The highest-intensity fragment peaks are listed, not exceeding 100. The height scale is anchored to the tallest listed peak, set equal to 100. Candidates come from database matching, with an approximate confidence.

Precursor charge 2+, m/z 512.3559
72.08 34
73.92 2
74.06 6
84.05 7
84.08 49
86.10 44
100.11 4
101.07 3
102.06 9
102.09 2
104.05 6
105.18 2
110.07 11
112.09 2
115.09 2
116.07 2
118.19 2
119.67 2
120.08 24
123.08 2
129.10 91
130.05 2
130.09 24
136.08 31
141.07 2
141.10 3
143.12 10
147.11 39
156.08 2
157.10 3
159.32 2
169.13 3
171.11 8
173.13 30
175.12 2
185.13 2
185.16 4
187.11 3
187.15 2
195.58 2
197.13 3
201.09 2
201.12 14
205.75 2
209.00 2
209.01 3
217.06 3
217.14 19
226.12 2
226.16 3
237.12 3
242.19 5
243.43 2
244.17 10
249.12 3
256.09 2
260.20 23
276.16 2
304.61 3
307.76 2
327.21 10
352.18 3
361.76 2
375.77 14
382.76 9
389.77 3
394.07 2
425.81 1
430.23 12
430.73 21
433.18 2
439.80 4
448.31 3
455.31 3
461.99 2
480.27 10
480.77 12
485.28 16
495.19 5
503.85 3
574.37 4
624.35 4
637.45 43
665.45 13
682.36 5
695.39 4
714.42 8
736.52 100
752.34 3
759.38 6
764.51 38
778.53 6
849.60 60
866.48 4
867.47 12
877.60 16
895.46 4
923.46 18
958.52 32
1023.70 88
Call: AVRKPIVLK, probability 99%
Monoisotopic mass: 1022.6964 Da; Mass error: +0.8 ppm; Share of listed intensity explained: 59%; From protein: Sororin (CDCA5, Q96FF9); Protein positions: 53-61; Residues whose order the peaks leave open: A1-V2, P5-I6
Annotated peaks: 147.11 (y_1); 260.20 (y_2); 171.11 (b_2); 327.21 (b_3); 455.31 (b_4); 665.45 (b_6); 764.51 (b_7); 382.76 (b_7++); 877.60 (b_8); 129.10 (y_1-H2O); 130.09 (y_1-NH3); 242.19 (y_2-H2O); 143.12 (a_2); 637.45 (a_6); 736.52 (a_7); 849.60 (a_8); 1023.70 (parent); 72.08 (imm(V)); 84.08 (imm(K-NH3)); 86.10 (imm(L/I)); 112.09 (imm(R-NH3))

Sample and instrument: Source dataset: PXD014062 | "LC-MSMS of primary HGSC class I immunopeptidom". The specimen is from Homo sapiens. Sample conditions: material: ovarian tumor tissue; clinical group: high-grade serous ovarian carcinoma; extract: MHC class I immunoprecipitated peptides (W6/32). Proteolytic digestion was not part of the sample preparation. Acquisition was done on Q Exactive HF.